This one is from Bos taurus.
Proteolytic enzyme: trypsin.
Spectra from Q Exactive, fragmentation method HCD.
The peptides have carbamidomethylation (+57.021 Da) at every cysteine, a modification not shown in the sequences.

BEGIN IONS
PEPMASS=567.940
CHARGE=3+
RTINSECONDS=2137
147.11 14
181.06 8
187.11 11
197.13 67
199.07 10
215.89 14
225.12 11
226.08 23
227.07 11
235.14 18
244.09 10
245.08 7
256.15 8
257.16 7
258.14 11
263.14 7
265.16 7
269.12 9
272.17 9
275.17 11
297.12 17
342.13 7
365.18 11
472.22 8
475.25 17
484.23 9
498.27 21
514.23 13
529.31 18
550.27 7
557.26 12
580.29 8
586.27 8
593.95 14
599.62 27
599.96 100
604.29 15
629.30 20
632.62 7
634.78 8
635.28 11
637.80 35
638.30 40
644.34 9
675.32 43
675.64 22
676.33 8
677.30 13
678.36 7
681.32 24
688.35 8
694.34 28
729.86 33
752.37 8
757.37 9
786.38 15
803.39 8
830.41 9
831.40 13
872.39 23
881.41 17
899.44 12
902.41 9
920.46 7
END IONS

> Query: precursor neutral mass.
In daltons, 1700.798, from (m/z − 1.00728) × 3.

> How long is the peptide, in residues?
15 residues.

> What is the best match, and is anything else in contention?
ENALDRAEQAEAEQK
Assignment confidence: 99%
Other contenders: -

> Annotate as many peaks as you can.
- y_1, 147.11
- b_2-H2O, 226.08
- b_2-NH3, 227.07
- b_2, 244.09
- y_2-H2O, 257.16
- y_2-NH3, 258.14
- y_2, 275.17
- b_3-H2O, 297.12
- DRAE internal, 472.22
- y_4, 475.25
- y_10++, 580.29
- y_5, 604.29
- y_11-NH3++, 629.30
- y_11++, 637.80
- y_11++ iso1, 638.30
- y_12++, 694.34
- y_13++, 729.86
- b_7-H2O, 752.37
- y_7, 803.39
- b_8-H2O, 881.41

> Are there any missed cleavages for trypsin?
Count: 1. Location: after R6.

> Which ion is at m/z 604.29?
m/z 604.29 is identified as y_5, representing the last 5 residues (EAEQK), charge 1+.